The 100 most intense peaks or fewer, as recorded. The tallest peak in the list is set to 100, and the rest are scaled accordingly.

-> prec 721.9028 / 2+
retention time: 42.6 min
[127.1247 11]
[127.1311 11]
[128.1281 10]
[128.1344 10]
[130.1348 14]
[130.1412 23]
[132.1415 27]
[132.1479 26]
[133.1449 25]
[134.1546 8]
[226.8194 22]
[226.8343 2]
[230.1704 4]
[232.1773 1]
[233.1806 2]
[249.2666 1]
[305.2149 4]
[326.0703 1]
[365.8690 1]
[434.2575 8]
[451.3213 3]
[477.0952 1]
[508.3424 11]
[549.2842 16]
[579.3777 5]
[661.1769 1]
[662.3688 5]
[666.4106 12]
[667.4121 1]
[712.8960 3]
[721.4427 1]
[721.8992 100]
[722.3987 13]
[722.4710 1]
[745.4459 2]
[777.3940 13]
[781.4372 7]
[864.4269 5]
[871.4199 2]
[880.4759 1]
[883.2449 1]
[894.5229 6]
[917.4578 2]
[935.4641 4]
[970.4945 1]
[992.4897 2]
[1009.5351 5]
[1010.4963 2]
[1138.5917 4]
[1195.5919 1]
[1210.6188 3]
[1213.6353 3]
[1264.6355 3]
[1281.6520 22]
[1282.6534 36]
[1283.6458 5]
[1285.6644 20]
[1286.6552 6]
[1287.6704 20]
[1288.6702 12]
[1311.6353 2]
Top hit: (tmtpro)-EDIDSAGK(tmtpro)
Probability: 99%
Modified residues: a TMTpro tag on the N-terminus and a TMTpro tag on K8; Molecular formula: C49[13C]14H105N11[15N]4O22; Theoretical neutral mass: 1441.7910 Da; Precursor error: +0.1 ppm; Share of listed intensity explained: 67%; Protein: MutS-like mismatch repair protein, ATPases (mutS, Q6MJ71); Observed mass: 1441.791 Da; Residues the ladder does not order: none
Fragment assignments: [(127.1247, "reporter"), (127.1311, "reporter"), (128.1281, "reporter"), (128.1344, "reporter"), (130.1348, "reporter"), (130.1412, "reporter"), (132.1415, "reporter"), (132.1479, "reporter"), (133.1449, "reporter"), (134.1546, "reporter"), (305.2149, "whole tag"), (434.2575, "b1"), (451.3213, "y1"), (508.3424, "y2"), (549.2842, "b2"), (579.3777, "y3"), (662.3688, "b3"), (666.4106, "y4"), (667.4121, "y4 isotope"), (712.8960, "parent-H2O^2+"), (721.8992, "parent^2+"), (722.3987, "parent^2+ isotope"), (777.3940, "b4"), (781.4372, "y5"), (864.4269, "b5"), (894.5229, "y6"), (917.4578, "b6-H2O"), (935.4641, "b6"), (992.4897, "b7")]

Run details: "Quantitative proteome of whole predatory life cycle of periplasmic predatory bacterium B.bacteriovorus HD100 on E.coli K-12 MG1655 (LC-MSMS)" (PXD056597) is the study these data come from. The sample material stems from Bdellovibrio bacteriovorus HD100. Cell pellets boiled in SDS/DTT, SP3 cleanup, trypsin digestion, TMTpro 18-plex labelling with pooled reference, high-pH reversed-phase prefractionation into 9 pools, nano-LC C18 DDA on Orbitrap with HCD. Conditions of this sample: strain: HD100 and K-12 MG1655; material: cell pellet; genotype: wild type; medium: Ca/HEPES buffer. Proteins were digested with trypsin. Recorded on Orbitrap Fusion Lumos.